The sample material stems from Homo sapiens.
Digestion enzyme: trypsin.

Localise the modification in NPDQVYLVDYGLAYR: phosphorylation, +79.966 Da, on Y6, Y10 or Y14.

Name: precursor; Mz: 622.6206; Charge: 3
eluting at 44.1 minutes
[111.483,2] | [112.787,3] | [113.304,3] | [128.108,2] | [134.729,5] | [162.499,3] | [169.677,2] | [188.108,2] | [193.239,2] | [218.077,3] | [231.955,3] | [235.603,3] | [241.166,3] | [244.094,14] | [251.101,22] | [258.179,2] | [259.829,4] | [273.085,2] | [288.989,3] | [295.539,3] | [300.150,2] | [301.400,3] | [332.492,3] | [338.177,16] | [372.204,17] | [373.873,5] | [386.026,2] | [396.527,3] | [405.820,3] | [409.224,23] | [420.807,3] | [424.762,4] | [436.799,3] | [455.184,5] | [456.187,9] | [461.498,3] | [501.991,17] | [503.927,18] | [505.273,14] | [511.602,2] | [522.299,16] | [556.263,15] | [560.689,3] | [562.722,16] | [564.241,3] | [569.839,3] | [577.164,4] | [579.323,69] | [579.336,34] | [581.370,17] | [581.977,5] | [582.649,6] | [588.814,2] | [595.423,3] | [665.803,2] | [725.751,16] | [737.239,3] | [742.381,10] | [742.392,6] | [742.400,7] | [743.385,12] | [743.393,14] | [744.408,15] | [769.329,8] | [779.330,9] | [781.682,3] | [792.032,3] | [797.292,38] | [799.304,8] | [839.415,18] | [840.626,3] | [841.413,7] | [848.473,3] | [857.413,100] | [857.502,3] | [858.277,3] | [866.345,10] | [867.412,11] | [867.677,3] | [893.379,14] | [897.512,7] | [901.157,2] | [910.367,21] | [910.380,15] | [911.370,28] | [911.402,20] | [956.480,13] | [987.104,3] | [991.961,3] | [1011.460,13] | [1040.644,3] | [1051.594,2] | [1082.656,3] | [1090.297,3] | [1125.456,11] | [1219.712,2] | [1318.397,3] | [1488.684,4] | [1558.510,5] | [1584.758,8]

What is seen for b6+ at 797.292, y7+ at 857.413 and b7+ at 910.367 fits Y6 and does not fit Y10. Evidence: y5+ at 579.323, b6+ at 797.292 and y7+ at 857.413. Fits Y6. Does not fit Y14. Y6 is the modified position, so the peptide reads NPDQVY[+79.9663]LVDYGLAYR.

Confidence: 0.99
Labelled peaks:
ion	m/z
y2+	338.177
y3+	409.224
y4+	522.299
y5+	579.323
y6+	742.392
y7+	857.413
y8+	956.480
b4+	455.184
b6+	797.292
b7+	910.367
y4-NH3+	505.273
y7-H2O+	839.415
y14-H2O++	867.412
int VY[+79.9663]L	456.187